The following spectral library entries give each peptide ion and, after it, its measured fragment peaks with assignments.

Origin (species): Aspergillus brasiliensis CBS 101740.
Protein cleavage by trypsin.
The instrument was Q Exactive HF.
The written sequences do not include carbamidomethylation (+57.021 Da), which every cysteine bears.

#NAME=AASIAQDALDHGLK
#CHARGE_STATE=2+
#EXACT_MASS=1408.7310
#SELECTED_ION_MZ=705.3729
Peak;peak_mz;intensity;assignment
1;99.152;6;
2;101.072;13;immonium Q
3;107.743;10;
4;110.073;8;immonium H
5;115.087;16;a2
6;121.635;8;
7;129.102;8;y1-H2O
8;130.065;6;
9;143.081;27;b2
10;147.113;14;y1
11;155.118;11;
12;173.128;35;internal SI-CO
13;183.078;6;
14;185.092;13;
15;200.103;7;internal AQ
16;201.124;18;internal SI
17;212.101;32;b3-H2O
18;215.139;12;
19;230.113;68;b3
20;244.093;6;internal QD
21;254.151;10;internal ASI-H2O
22;256.131;7;
23;272.160;11;internal ASI
24;283.142;11;
25;297.194;23;
26;301.151;9;
27;302.590;26;
28;315.128;9;internal AQD
29;315.201;14;a4
30;317.218;17;y3
31;325.186;32;b4-H2O
32;336.725;6;
33;343.197;16;b4
34;414.236;9;b5
35;454.277;51;y4
36;489.758;6;y9-H2O(2+)
37;490.247;14;y9-NH3(2+)
38;516.763;8;
39;534.277;18;y10(2+)
40;569.305;17;y5
41;571.895;8;
42;590.818;7;y11(2+)
43;634.330;11;y12(2+)
44;682.381;14;y6
45;753.424;28;y7
46;850.432;6;y8-H2O
47;868.451;46;y8
48;875.397;7;
49;921.439;11;
50;978.509;8;y9-H2O
51;979.488;26;y9-NH3
52;996.503;30;y9
53;1049.538;8;y10-H2O
54;1050.515;7;y10-NH3
55;1067.542;100;y10
56;1418.529;6;
$$$$
Probability: 99%

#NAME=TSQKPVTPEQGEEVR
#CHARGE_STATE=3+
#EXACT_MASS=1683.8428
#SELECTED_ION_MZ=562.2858
Peak;peak_mz;intensity;assignment
1;126.668;20;
2;129.102;88;
3;136.076;90;
4;161.092;70;a2
5;175.119;82;y1
6;189.087;26;b2
7;200.139;42;
8;201.086;28;
9;223.107;38;
10;227.104;32;
11;251.103;26;
12;257.162;23;y2-NH3
13;269.757;22;
14;274.189;33;y2
15;288.119;33;
16;331.934;24;
17;341.915;23;
18;355.160;24;internal PEQ
19;403.225;31;y3
20;426.271;38;internal KPVT
21;432.202;100;
22;472.723;27;
23;480.750;54;
24;534.759;26;
25;560.297;59;
26;589.294;78;y5
27;673.377;42;
28;700.317;33;y6-NH3
29;717.354;66;y6
30;744.413;66;
31;793.886;26;
32;846.399;50;y7
33;873.460;43;
34;906.393;26;
35;943.441;67;y8
36;944.461;32;
37;960.488;52;
38;1044.981;25;
$$$$
Probability: 99%

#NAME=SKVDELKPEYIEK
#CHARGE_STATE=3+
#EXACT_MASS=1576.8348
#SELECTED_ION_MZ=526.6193
Peak;peak_mz;intensity;assignment
1;121.625;2;
2;121.954;2;
3;129.102;100;y1-H2O
4;130.086;10;y1-NH3
5;136.075;4;immonium Y
6;147.112;10;y1
7;152.444;2;
8;171.112;3;
9;175.119;2;
10;187.107;2;internal VD-CO
11;187.144;13;
12;187.161;2;
13;198.124;3;b2-H2O
14;199.107;4;b2-NH3
15;215.101;5;internal VD
16;215.139;6;
17;216.134;10;b2
18;227.102;5;internal PE
19;240.134;3;
20;242.185;3;internal LK
21;245.076;5;internal DE
22;249.158;2;
23;256.164;3;
24;258.143;8;y2-H2O
25;276.154;6;y2
26;297.190;2;b3-H2O
27;302.598;7;
28;315.202;5;b3
29;344.144;10;internal VDE
30;358.160;2;internal DEL
31;389.234;2;y3
32;389.703;9;y6(2+)
33;390.112;2;
34;390.156;7;
35;408.850;2;
36;430.226;4;b4
37;456.705;1;
38;457.230;3;internal VDEL
39;475.254;4;
40;503.243;2;
41;552.300;5;y4
42;559.268;2;b5
43;576.290;2;
44;585.320;2;
45;632.319;9;y10(2+)
46;644.354;3;a6
47;672.356;5;b6
48;681.341;3;y5
49;681.860;8;y11(2+)
50;739.358;3;
51;760.391;3;y6-H2O
52;778.396;27;y6
53;778.546;3;
54;838.426;6;
55;906.487;5;y7
$$$$
Probability: 99%

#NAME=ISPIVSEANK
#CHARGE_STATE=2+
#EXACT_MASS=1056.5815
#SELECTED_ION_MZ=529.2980
Peak;peak_mz;intensity;assignment
1;74.061;3;
2;84.081;26;immonium K-NH3
3;86.097;100;immonium L/I
4;112.087;5;
5;120.081;15;
6;129.102;60;y1-H2O
7;130.086;10;y1-NH3
8;136.076;9;
9;147.113;26;y1
10;157.097;7;internal SP-CO
11;159.076;4;
12;173.128;28;a2
13;175.119;9;
14;183.149;68;internal PI-CO
15;185.092;6;internal SP
16;185.164;43;internal IV-CO
17;187.072;6;
18;187.107;4;internal VS
19;201.123;24;b2
20;211.144;39;internal PI
21;213.160;7;internal IV
22;226.118;7;
23;232.140;7;
24;244.129;8;y2-NH3
25;260.197;8;
26;261.155;10;y2
27;272.171;4;
28;280.162;6;b3-H2O
29;298.139;5;
30;298.175;4;b3
31;302.146;4;
32;302.574;5;
33;310.174;11;
34;310.213;10;internal PIV
35;319.171;9;
36;332.193;11;y3
37;414.244;4;
38;418.242;6;
39;422.759;10;
40;429.240;46;y8(2+)
41;457.231;3;
42;461.232;3;y4
43;471.277;9;
44;472.233;4;
45;472.297;4;
46;472.799;5;
47;496.763;4;
48;520.289;6;parent-H2O(2+)
49;548.266;28;y5
50;585.323;8;
51;601.389;5;
52;646.333;3;
53;647.333;68;y6
54;663.337;13;
55;665.359;3;
56;698.408;5;
57;712.349;3;
58;716.410;16;
59;717.428;3;
60;760.418;21;y7
61;844.516;20;
62;845.509;10;
63;857.470;18;y8
64;944.530;4;
$$$$
Probability: 99%